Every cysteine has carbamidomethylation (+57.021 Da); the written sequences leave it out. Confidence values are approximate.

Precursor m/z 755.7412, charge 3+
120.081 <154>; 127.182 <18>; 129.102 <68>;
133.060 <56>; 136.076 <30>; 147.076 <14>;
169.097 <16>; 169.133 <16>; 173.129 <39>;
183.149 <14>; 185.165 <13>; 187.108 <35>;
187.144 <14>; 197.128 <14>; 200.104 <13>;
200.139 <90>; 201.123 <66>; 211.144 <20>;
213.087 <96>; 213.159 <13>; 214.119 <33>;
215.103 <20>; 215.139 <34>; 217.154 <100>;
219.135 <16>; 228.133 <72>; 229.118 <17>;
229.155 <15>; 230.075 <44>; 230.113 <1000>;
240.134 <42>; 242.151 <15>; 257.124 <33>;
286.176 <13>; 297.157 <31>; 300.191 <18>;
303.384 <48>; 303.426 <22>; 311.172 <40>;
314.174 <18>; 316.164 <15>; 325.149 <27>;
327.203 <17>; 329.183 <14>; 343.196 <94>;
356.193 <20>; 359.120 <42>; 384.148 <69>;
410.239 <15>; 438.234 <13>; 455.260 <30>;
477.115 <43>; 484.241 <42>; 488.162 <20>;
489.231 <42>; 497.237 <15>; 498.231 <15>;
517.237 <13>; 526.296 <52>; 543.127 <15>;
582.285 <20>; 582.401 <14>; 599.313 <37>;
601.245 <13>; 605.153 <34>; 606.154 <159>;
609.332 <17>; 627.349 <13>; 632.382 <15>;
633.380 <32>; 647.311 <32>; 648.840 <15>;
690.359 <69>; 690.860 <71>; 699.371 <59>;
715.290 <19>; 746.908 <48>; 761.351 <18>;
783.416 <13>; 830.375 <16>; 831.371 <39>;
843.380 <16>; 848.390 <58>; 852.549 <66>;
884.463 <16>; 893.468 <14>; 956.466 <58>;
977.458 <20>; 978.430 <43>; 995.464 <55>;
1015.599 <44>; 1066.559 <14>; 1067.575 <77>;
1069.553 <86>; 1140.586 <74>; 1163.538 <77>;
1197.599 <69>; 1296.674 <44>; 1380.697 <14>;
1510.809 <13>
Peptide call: NDEELNKLLAGVTIAQGGVLPN
Reliability: very high, 98%
Also possible: n/a
Molecular formula: C98H165N27O34
Explained intensity: 57%
Backbone bonds with an ion: 16 of 21
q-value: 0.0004
Protein match: Histone H2A (2, A0A2B4RZG4)
Residues whose order the peaks leave open: N1-D2, A15-V19
Labelled peaks:
133.060 → y1 +N
230.113 → y2 +P
343.196 → y3 +L
230.075 → b2 +ND
359.120 → b3 +E
488.162 → b4 +E
601.245 → b5 +L
715.290 → b6 +N
843.380 → b7 +K
956.466 → b8 +L
1069.553 → b9 +L
1140.586 → b10 +A
1197.599 → b11 +G
599.313 → b11++
1296.674 → b12 +V
648.840 → b12++
699.371 → b13++ +T
1510.809 → b14 +I
213.087 → y2-NH3
1067.575 → y21-NH3++
1380.697 → b13-NH3
690.359 → b13-H2O++
690.860 → b13-NH3++
746.908 → b14-H2O++
173.129 → internal-VT-CO
183.149 → internal-LP-CO
185.165 → internal-VL-CO
187.144 → internal-TI-CO
197.128 → internal-TI-H2O
200.104 → internal-AQ
200.139 → internal-LN-CO
201.123 → internal-VT
211.144 → internal-LP
213.159 → internal-VL
214.119 → internal-GGV
215.139 → internal-TI
228.133 → internal-LN
242.151 → internal-LAG
257.124 → internal-AQG
286.176 → internal-TIA
327.203 → internal-GGVL
329.183 → internal-AGVT

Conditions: Proteins were digested with trypsin. Fragmentation mode: HCD.